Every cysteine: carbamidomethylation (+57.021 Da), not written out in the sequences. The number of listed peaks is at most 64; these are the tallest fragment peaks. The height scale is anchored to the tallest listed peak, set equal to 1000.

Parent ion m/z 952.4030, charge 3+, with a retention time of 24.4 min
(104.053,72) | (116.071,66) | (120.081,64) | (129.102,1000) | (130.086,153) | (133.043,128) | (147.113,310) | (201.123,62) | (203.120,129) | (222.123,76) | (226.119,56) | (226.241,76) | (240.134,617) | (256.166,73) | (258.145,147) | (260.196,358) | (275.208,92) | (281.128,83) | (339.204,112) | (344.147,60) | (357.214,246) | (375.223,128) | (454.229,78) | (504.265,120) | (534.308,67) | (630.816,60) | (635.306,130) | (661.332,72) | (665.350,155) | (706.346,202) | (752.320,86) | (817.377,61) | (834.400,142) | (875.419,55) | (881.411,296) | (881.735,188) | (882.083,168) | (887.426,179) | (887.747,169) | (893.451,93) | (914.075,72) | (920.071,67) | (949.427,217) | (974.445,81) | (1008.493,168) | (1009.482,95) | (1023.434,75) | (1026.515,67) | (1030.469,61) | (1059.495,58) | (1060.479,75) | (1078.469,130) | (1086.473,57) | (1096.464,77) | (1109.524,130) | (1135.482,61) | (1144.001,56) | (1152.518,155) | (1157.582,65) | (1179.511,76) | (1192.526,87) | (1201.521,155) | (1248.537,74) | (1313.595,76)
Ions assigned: 147.11 y1, 260.20 y2, 375.22 y3, 504.27 y4, 635.31 y5, 706.35 y6, 834.40 y7, 949.43 y8, 1078.47 y9, 1179.51 y10, 258.15 b2, 357.21 b3, 129.10 y1-H2O, 130.09 y1-NH3, 817.38 y7-NH3, 1248.54 y11-H3PO4, 240.13 b2-H2O, 339.20 b3-H2O, 454.23 b4-NH3, 1026.52 b9-NH3, 201.12 int LS, 104.05 imm M
Call: EKVNELSKDIGS[Phospho]ES[Phospho]TEDQAMEDIK
Confidence: low, 55%
Other contenders: EKVNELS[Phospho]KDIGSES[Phospho]TEDQAMEDIK - very low, 25%; EKVNELS[Phospho]KDIGS[Phospho]ESTEDQAMEDIK - very low, 10%
These differ only in where the modification sits.
Protein: Alpha-S1-casein (CSN1S1, P02662)
Protein's organism: Bos taurus
Precursor neutral mass: 2854.187 Da

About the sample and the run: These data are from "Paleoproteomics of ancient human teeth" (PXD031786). Species: Homo sapiens. Sample conditions: material: ancient tooth. Proteolysis was carried out with trypsin. Spectrometer: Orbitrap Exploris 480.